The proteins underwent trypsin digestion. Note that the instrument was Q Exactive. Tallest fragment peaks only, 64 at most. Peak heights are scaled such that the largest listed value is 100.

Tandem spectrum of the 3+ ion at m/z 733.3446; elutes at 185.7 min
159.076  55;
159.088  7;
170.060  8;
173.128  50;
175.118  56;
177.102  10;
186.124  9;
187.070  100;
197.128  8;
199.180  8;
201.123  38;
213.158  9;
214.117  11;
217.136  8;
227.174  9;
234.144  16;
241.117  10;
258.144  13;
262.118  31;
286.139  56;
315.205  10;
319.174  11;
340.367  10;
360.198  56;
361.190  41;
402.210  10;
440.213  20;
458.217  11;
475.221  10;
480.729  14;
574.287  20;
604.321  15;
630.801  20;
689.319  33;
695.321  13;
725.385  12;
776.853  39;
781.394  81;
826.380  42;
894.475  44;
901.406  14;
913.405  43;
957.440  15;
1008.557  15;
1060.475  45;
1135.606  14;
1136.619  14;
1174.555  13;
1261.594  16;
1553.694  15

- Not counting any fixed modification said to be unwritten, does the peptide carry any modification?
  Nope.

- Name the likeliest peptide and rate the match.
  DAVFNVYESLFSHDVDGQR
Estimated confidence: almost certain

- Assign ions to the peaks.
  * 187.070 = b2
* 286.139 = b3
* 360.198 = y3
* 175.118 = y1
* 159.076 = a2
* 173.128 = int SL-CO
* 1060.475 = y9
* 913.405 = y8
* 826.380 = y7
* 776.853 = y13 2+
* 201.123 = int SL
* 689.319 = y6
* 262.118 = int FN
* 574.287 = y5
* 630.801 = y11 2+
* 695.321 = y12 2+
* 258.144 = a3
* 214.117 = int NV
* 475.221 = y4
* 186.124 = int NV-CO

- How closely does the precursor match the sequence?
  Theoretical m/z 733.3431; mass error +2.0 ppm.

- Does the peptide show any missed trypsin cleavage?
  None.